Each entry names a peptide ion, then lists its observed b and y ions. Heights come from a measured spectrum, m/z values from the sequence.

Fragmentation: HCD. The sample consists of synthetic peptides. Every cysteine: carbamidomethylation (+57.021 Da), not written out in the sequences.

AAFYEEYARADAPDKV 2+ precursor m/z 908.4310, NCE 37
143.081, 221 = b2
246.181, 520 = y2
290.150, 626 = b3
361.208, 124 = y3
453.213, 54 = b4
458.261, 350 = y4
529.298, 196 = y5
582.256, 54 = b5
644.325, 36 = y6
711.298, 44 = b6
715.362, 35 = y7
837.394, 20 = y14^2
871.463, 77 = y8
874.362, 36 = b7
942.500, 145 = y9
1101.500, 121 = b9
1105.564, 238 = y10
1234.606, 259 = y11
1287.564, 999 = b11
1358.601, 163 = b12
1363.649, 311 = y12
1526.712, 181 = y13
1570.681, 127 = b14
1673.781, 27 = y14

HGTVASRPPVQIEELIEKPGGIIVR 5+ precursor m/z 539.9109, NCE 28
175.119, 19 = y1
195.088, 65 = b2
233.624, 7 = b5^2
269.480, 10 = b8^3
274.187, 23 = y2
296.135, 25 = b3
301.831, 20 = b9^3
334.854, 21 = b10^3
355.191, 84 = b7^2
356.229, 54 = y7^2
361.229, 48 = y10^3
377.540, 103 = b11^3
387.271, 37 = y3
395.204, 43 = b4
398.924, 36 = y11^3
403.717, 110 = b8^2
415.235, 19 = b12^3
420.277, 115 = y8^2
452.243, 19 = b9^2
458.249, 14 = b13^3
466.241, 10 = b5
484.798, 196 = y9^2
501.778, 624 = b10^2
522.647, 15 = y14^3
541.340, 433 = y10^2
565.807, 999 = b11^2
597.882, 318 = y11^2
622.349, 341 = b12^2
662.403, 483 = y12^2
686.870, 167 = b13^2
711.451, 363 = y7
726.925, 321 = y13^2
751.392, 222 = b14^2
783.467, 129 = y14^2
807.934, 48 = b15^2
839.546, 38 = y8
847.496, 9 = y15^2
968.589, 36 = y9

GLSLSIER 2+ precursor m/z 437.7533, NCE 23
171.113, 328 = b2
175.119, 54 = y1
258.145, 157 = b3
304.162, 40 = y2
309.184, 25 = y5^2
352.701, 88 = y6^2
371.229, 31 = b4
409.243, 19 = y7^2
417.246, 119 = y3
458.261, 20 = b5
504.278, 672 = y4
617.362, 247 = y5
704.394, 999 = y6

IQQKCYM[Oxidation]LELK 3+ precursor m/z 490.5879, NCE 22
147.113, 53 = y1
242.150, 409 = b2
260.197, 163 = y2
325.183, 7 = y5^2
329.671, 13 = b5^2
370.208, 34 = b3
389.239, 17 = y3
406.715, 9 = y6^2
411.202, 8 = b6^2
484.720, 48 = b7^2
486.730, 26 = y7^2
502.324, 75 = y4
541.262, 29 = b8^2
550.778, 163 = y8^2
614.807, 999 = y9^2
649.359, 46 = y5
658.334, 6 = b5
662.325, 21 = b10^2
678.836, 563 = y10^2
812.422, 34 = y6
821.397, 6 = b6
968.433, 6 = b7
972.453, 48 = y7
1100.548, 8 = y8

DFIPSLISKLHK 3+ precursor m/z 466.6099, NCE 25
147.113, 17 = y1
263.103, 260 = b2
284.172, 10 = y2
306.695, 1 = y5^2
363.237, 2 = y6^2
376.187, 31 = b3
397.256, 7 = y3
419.779, 9 = y7^2
463.295, 26 = y8^2
511.821, 999 = y9^2
525.351, 5 = y4
560.271, 1 = b5
568.364, 355 = y10^2
612.383, 35 = y5
641.898, 5 = y11^2
725.467, 27 = y6
838.551, 17 = y7
925.583, 23 = y8
1022.636, 4 = y9

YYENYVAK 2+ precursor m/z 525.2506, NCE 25
147.113, 83 = y1
218.150, 166 = y2
317.218, 69 = y3
327.134, 431 = b2
362.187, 2 = y6^2
443.719, 96 = y7^2
456.177, 41 = b3
480.282, 52 = y4
570.219, 19 = b4
594.325, 170 = y5
723.367, 999 = y6
733.283, 14 = b5
832.351, 7 = b6
886.430, 403 = y7
903.388, 4 = b7

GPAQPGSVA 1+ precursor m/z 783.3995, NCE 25
155.081, 15 = b2
189.123, 1 = y2
226.119, 25 = b3
276.155, 5 = y3
333.177, 4 = y4
354.177, 161 = b4
430.230, 999 = y5
451.230, 22 = b5
508.251, 31 = b6
558.288, 53 = y6
595.283, 77 = b7
629.325, 5 = y7
694.352, 223 = b8
726.378, 6 = y8